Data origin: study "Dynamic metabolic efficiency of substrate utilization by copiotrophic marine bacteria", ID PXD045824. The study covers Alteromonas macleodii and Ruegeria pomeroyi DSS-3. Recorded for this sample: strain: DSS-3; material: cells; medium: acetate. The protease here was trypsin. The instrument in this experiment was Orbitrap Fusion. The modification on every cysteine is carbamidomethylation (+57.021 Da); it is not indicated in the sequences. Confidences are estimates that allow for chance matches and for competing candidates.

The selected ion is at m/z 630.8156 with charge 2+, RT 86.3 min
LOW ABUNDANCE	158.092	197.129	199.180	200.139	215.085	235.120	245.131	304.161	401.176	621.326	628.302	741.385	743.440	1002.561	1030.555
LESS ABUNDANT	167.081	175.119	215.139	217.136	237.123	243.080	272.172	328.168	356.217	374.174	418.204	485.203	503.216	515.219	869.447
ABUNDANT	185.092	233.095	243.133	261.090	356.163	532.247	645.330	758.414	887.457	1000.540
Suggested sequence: EMLELINNER 0.99
Molecular formula: C52H89N15O19S | Theoretical neutral mass: 1259.6180 Da | Precursor mass error: -1.1 ppm | Share of listed intensity explained: 85% | Backbone bonds with an ion: 8 of 9 | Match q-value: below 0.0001
Peak identities:
175.119  y1 +R
304.161  y2 +E
418.204  y3 +N
532.247  y4 +N
645.330  y5 +I
758.414  y6 +L
887.457  y7 +E
1000.540  y8 +L
261.090  b2 +EM
374.174  b3 +L
503.216  b4 +E
158.092  y1-NH3
401.176  y3-NH3
515.219  y4-NH3
628.302  y5-NH3
741.385  y6-NH3
869.447  y7-H2O
243.080  b2-H2O
356.163  b3-H2O
485.203  b4-H2O
233.095  a2
215.139  int(LE-CO)
217.136  int(ML-CO)
243.133  int(LE)
245.131  int(ML)
356.217  int(LEL)